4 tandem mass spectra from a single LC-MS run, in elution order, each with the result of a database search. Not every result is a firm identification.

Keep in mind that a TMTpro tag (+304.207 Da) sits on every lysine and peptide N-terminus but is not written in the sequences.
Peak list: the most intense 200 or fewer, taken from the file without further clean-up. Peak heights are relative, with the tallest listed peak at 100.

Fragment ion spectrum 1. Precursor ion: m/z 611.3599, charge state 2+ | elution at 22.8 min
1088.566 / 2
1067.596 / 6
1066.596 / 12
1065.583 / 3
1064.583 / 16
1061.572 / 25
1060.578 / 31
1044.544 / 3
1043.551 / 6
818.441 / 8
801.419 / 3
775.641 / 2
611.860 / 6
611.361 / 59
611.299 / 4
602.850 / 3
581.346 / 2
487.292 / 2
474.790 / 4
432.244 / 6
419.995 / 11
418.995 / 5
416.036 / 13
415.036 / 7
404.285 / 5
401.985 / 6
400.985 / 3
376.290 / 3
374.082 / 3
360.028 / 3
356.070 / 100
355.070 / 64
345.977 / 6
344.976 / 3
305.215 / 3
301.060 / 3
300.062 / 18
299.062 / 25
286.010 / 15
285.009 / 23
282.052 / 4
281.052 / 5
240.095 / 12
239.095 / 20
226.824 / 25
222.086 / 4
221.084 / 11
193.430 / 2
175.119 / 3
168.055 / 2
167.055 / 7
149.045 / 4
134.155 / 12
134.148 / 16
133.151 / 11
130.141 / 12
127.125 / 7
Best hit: no peptide assigned

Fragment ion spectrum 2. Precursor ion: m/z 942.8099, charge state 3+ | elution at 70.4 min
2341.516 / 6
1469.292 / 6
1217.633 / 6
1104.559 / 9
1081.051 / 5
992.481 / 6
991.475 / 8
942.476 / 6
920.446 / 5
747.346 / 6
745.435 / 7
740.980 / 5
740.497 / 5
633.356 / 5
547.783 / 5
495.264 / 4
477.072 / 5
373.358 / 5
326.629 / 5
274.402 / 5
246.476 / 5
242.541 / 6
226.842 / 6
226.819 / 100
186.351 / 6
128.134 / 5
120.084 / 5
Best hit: unknown

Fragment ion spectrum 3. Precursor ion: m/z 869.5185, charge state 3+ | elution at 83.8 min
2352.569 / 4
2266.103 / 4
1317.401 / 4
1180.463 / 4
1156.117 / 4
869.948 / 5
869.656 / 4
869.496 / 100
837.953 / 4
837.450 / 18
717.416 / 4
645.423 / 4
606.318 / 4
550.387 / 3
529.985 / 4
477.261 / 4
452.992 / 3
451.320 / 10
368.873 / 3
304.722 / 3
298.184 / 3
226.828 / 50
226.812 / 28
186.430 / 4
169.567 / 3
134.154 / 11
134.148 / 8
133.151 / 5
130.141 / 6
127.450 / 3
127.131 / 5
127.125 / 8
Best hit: unassigned

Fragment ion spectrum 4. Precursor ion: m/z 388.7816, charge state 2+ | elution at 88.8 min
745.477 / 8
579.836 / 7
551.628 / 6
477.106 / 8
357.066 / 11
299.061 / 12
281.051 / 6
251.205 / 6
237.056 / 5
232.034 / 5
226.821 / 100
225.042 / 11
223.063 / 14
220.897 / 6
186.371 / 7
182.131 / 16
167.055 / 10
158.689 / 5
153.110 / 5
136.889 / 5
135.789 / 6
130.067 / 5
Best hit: unknown

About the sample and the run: The biological material was derived from Bdellovibrio bacteriovorus HD100. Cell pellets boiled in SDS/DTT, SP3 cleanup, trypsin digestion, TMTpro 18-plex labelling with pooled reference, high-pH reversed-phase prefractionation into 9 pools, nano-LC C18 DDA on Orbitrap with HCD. The sample: strain: HD100 and K-12 MG1655; material: cell pellet; genotype: wild type; medium: Ca/HEPES buffer. Cleaved with trypsin. The mass spectrometer was Orbitrap Fusion Lumos.